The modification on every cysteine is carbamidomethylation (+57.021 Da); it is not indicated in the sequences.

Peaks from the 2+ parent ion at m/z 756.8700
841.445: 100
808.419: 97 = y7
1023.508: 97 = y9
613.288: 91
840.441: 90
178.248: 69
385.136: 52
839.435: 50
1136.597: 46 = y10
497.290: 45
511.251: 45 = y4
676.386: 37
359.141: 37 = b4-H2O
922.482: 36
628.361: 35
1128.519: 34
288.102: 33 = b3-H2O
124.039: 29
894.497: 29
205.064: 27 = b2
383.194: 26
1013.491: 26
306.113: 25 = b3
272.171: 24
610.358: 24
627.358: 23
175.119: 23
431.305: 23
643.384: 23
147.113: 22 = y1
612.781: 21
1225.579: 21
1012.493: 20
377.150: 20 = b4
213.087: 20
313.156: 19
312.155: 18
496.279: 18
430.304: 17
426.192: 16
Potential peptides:
#1 GM(ox)TAITNPTVNSYK, 0.99
Mods: oxidation on M2
Molecular formula: C64H105N17O23S
Precursor mass error: -2.3 ppm
Bonds covered: 7 of 13
Precursor neutral mass: 1511.725 Da

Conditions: Origin (species): Moorella thermoacetica ATCC 39073. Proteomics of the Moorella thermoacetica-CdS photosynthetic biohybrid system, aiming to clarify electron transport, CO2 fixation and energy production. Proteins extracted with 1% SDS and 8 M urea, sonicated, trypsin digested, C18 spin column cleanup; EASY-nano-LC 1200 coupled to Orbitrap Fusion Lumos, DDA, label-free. Sample conditions: strain: ATCC 39073. Digested with trypsin. Peptides were fragmented with HCD and the spectra were recorded on Orbitrap Fusion Lumos.